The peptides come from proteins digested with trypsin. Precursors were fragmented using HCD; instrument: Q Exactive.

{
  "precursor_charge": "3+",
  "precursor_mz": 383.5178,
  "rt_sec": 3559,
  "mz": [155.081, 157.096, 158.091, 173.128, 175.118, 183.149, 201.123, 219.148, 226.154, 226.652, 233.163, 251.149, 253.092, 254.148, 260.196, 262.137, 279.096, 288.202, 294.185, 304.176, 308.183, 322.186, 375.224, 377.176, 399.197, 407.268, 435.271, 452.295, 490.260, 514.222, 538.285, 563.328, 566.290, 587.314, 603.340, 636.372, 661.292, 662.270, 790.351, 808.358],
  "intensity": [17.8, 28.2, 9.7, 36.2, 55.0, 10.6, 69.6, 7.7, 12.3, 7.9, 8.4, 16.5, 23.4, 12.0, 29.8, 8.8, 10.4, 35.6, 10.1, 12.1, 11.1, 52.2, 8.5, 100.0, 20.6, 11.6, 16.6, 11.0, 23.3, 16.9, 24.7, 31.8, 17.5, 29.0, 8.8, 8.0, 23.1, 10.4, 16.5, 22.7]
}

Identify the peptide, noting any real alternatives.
{"SPGVFFDHDK": 0.99}

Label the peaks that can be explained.
157.10 -> a2; 262.14 -> y2; 399.20 -> y3; 514.22 -> y4; 661.29 -> y5; 790.35 -> y6-H2O; 808.36 -> y6

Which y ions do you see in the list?
y2, y3, y4, y5 and y6.